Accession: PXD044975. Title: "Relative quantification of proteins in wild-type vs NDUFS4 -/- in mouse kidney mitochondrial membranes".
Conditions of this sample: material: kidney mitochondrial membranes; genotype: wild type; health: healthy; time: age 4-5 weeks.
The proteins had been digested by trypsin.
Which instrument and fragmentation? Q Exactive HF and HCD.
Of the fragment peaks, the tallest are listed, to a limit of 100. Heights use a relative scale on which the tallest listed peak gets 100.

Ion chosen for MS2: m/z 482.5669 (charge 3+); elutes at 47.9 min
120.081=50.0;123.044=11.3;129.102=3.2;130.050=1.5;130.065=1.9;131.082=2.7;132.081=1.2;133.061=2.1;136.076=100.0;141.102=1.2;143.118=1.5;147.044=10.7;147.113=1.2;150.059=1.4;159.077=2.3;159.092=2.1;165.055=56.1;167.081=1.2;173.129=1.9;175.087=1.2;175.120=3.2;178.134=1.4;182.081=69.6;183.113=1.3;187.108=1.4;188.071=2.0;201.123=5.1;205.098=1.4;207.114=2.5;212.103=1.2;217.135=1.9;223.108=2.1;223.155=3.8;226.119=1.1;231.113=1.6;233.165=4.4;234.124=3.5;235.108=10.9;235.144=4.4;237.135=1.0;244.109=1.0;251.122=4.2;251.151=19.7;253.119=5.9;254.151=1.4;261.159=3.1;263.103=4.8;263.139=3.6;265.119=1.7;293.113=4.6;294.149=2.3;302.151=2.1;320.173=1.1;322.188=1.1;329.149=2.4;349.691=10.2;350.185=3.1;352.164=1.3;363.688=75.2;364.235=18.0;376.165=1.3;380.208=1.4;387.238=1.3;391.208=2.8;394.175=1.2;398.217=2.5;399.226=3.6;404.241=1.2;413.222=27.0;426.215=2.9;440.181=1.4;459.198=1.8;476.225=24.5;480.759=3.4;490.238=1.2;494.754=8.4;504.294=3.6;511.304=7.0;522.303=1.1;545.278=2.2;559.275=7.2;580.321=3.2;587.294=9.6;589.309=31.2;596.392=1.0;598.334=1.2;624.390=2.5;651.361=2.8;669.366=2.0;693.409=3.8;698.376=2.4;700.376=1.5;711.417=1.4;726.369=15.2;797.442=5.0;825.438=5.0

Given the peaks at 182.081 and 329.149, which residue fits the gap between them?
The match is phenylalanine (F): gap 147.068, residue mass 147.068.

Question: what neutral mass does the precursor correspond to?
1444.679 Da, the result of (m/z minus 1.00728) times 3.

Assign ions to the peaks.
[(182.081, "y1 +Y"), (329.149, "y2 +F"), (476.225, "b4"), (589.309, "b5 +I"), (726.369, "b6 +H"), (363.688, "b6++"), (825.438, "b7 +V"), (413.222, "b7++"), (494.754, "b8++ +Y"), (559.275, "b9++ +E"), (440.181, "y3-H2O"), (459.198, "b4-NH3"), (698.376, "a6"), (797.442, "a7"), (205.098, "int. FG"), (223.155, "int. IH-CO"), (235.144, "int. VY-CO"), (237.135, "int. HV"), (251.151, "int. IH"), (263.139, "int. VY"), (265.119, "int. YE-CO"), (293.113, "int. YE"), (120.081, "imm(F)"), (136.076, "imm(Y)")]

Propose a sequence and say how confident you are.
RFGDIHVYEFY 99%

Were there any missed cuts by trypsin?
Cleavage did not occur after R1; the total is 1.

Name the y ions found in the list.
y1 and y2.